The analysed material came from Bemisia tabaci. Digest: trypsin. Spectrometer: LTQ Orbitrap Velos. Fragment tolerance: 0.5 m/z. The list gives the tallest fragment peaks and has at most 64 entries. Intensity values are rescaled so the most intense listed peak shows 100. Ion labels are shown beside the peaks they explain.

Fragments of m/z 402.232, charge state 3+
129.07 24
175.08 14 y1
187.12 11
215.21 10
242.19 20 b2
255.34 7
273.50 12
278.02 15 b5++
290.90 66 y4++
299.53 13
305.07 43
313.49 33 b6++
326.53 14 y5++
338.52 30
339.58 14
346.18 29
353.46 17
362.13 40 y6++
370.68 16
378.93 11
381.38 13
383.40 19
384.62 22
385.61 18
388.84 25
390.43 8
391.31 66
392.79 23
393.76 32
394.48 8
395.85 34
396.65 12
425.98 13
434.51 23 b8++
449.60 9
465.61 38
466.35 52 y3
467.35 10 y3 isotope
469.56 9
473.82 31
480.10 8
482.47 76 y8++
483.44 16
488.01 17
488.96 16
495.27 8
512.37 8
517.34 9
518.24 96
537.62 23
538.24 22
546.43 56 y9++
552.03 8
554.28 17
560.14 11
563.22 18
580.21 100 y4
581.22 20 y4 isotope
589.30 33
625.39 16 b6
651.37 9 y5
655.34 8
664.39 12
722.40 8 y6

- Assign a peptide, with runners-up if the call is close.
  1) IKIQAANQYR (prob. 0.99)